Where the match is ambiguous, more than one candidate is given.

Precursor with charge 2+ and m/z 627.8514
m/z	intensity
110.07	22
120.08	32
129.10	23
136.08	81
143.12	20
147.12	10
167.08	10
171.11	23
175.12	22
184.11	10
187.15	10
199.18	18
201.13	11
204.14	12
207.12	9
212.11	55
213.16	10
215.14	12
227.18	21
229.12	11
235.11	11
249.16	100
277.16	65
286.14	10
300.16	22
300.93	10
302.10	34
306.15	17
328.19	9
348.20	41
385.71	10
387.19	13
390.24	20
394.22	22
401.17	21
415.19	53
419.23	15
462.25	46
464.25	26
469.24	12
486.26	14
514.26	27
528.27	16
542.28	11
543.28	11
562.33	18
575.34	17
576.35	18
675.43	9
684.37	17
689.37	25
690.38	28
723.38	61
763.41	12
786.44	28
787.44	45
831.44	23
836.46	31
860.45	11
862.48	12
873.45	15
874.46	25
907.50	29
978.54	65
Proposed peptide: LYAALGFESVGK
Match probability: 0.99
Mods: none
Precursor mass error: +18.0 ppm
Explained intensity: 39%
Cleavages seen: 7 of 11
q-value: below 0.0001
Fragment ions: 120.08 [imm. F], 129.10 [y1-H2O], 136.08 [imm. Y], 147.12 [y1], 204.14 [y2], 249.16 [a2], 277.16 [b2], 306.15 [internal YAA], 348.20 [b3], 390.24 [y4], 419.23 [b4], 723.38 [y7], 836.46 [y8], 907.50 [y9], 978.54 [y10]

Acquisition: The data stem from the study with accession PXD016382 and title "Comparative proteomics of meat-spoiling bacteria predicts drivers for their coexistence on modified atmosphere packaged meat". Conditions of this sample: material: bacterial cells; medium: meat simulation medium; time: exponential growth phase. The proteins underwent trypsin digestion. These are HCD spectra acquired on Q Exactive HF-X.